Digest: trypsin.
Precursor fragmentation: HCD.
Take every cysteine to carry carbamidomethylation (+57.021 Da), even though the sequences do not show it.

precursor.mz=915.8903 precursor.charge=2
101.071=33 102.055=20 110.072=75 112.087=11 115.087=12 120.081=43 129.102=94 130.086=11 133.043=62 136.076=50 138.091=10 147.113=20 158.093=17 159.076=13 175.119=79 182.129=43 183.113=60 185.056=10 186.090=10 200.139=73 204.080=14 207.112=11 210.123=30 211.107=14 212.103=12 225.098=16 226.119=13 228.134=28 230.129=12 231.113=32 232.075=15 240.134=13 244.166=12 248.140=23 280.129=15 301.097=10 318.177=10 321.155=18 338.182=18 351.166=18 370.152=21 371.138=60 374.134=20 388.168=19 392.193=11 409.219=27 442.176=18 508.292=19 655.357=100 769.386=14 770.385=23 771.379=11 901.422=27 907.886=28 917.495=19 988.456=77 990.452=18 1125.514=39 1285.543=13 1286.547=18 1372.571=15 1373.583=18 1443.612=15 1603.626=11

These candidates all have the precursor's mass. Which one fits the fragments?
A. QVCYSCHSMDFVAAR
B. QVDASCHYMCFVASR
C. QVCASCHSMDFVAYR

C, peptide QVCASCHSMDFVAYR. b and y ion matches: 5 for A, 3 for B and 14 for C.

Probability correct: 99%
Explained peaks: 175.119 = y1 | 338.182 = y2 | 409.219 = y3 | 508.292 = y4 | 655.357 = y5 | 770.385 = y6 | 901.422 = y7 | 988.456 = y8 | 1125.514 = y9 | 1285.543 = y10 | 1372.571 = y11 | 1443.612 = y12 | 228.134 = b2 | 388.168 = b3 | 158.093 = y1-NH3 | 321.155 = y2-NH3 | 392.193 = y3-NH3 | 210.123 = b2-H2O | 211.107 = b2-NH3 | 370.152 = b3-H2O | 371.138 = b3-NH3 | 442.176 = b4-NH3 | 101.071 = a1 | 200.139 = a2 | 159.076 = int. AS | 204.080 = int. CA-CO | 225.098 = int. HS | 232.075 = int. CA | 110.072 = imm(H) | 112.087 = imm(R-NH3) | 120.081 = imm(F) | 133.043 = imm(C(cam)) | 136.076 = imm(Y) | 1286.547 = y10 M+1 | 1373.583 = y11 M+1